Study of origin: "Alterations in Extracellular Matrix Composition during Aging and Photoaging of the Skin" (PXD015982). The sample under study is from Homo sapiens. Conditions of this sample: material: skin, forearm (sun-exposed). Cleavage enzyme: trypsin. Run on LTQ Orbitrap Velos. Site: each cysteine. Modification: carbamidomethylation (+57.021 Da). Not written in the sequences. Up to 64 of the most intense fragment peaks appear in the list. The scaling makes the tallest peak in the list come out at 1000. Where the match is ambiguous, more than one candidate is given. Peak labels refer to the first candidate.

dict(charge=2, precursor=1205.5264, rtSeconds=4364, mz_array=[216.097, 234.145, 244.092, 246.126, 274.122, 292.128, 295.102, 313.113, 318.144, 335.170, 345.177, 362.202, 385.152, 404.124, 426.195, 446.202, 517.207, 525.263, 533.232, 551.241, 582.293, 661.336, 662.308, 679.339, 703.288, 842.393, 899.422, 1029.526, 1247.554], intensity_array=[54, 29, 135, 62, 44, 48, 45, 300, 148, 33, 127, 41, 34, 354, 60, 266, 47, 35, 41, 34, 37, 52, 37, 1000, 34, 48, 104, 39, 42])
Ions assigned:
- 234.145: y2 +SK
- 362.202: y3 +Q
- 525.263: y4 +Y
- 582.293: y5 +G
- 679.339: y6 +P
- 842.393: y7 +Y
- 899.422: y8 +G
- 1247.554: y11 +SNF
- 244.092: b2 +NE
- 404.124: b3 +C
- 517.207: b4 +L
- 703.288: b5 +W
- 345.177: y3-NH3
- 661.336: y6-H2O
- 662.308: y6-NH3
- 216.097: a2
- 246.126: int(CL-CO)
- 274.122: int(CL)
- 292.128: int(YQ)
- 318.144: int(GYP)
- 446.202: int(MLSN)
- 533.232: int(PGYQS)
Sequence: NECLWTDMLSNFGYPGYQSK 99%
PTMs: only the fixed ones; Formula: C107H152N26O34S2; Intensity explained: 84%; Backbone bonds with an ion: 12 of 19; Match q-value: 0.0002; From protein: Metalloproteinase inhibitor 3 (TIMP3, P35625); Species: Homo sapiens; Measured neutral mass: 2409.038 Da